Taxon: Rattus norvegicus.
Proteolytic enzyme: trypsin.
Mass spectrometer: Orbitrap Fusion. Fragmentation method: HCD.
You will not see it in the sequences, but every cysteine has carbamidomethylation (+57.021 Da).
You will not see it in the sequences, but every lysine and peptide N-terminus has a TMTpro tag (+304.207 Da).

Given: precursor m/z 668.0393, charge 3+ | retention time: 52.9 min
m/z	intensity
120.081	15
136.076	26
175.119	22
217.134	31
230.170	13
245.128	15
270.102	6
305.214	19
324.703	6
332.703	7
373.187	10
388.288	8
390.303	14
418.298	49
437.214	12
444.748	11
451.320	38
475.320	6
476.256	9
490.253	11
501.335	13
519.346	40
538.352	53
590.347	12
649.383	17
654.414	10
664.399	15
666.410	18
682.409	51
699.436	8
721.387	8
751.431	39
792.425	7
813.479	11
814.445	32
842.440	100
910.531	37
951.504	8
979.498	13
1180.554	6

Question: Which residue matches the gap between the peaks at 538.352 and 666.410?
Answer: Spacing 128.058 -> glutamine (Q), residue mass 128.059.

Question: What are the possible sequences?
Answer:
  ITYCHLPFQSK (0.99)

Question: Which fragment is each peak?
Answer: {"imm. F": 120.08, "imm. Y": 136.08, "int. PF-CO": 217.13, "int. PF": 245.13, "tag ion": 305.21, "y3-H2O²⁺": 324.70, "int. PFQ": 373.19, "a1": 390.30, "b1": 418.30, "y1": 451.32, "b5²⁺": 490.25, "b2-H2O": 501.34, "b2": 519.35, "y2": 538.35, "y3-NH3": 649.38, "a3": 654.41, "b3-H2O": 664.40, "y3": 666.41, "b3": 682.41, "y4": 813.48, "a4": 814.45, "b4": 842.44, "y5": 910.53, "a5": 951.50, "b5": 979.50}

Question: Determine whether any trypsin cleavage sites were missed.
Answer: No, none.

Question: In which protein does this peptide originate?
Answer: Syntaxin binding protein 5L (Stxbp5l, D3ZU84), residues 157 to 167.

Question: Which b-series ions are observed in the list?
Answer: b1, b2, b3, b4 and b5.

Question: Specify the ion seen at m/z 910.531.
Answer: For m/z 910.531, the assignment is y5: the last 5 residues (PFQSK), charge 1+.